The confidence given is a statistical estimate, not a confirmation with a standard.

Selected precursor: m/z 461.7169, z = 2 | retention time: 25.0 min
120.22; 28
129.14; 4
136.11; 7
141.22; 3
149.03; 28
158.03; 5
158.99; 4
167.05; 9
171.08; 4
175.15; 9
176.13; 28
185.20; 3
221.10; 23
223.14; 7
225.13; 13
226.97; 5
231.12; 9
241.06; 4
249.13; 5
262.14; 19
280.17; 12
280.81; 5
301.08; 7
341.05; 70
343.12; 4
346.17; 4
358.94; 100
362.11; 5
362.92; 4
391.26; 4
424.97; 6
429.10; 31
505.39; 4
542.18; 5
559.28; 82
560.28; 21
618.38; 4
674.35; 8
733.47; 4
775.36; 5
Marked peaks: y5 at 559.28, a2 at 221.10, y5 isotope at 560.28, y2 at 262.14, y5²⁺ at 280.17, y1 at 175.15, b2-H2O at 231.12, y6 at 674.35, b2 at 249.13, y1-NH3 at 158.03, y7 at 775.36, y5-NH3 at 542.18, y3 at 391.26, b3-H2O at 346.17
Peptide: FTDPAESR
Match probability: 99%
Molecular formula: C39H59N11O15; Calculated mass: 921.4192 Da; Matched intensity: 35%; Backbone bonds with an ion: 6 of 7; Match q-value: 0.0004; From protein: Transcription-repair-coupling factor (mfd, A0R3C5); Location: 728-735; Precursor neutral mass: 921.419 Da; Order not shown by the fragments: P4-A5

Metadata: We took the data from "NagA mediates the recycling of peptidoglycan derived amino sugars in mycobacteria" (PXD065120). The biological material was derived from Mycolicibacterium smegmatis. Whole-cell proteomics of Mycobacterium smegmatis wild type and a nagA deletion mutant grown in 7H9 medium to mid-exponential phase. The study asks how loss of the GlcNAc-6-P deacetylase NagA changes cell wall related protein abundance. Conditions of this sample: material: whole cells; medium: Middlebrook 7H9; time: mid-exponential phase (OD600 0.8); genotype: wild type. The proteins underwent trypsin digestion. Measurements were performed with Orbitrap Fusion as the instrument. Fragment tolerance: 0.5 m/z.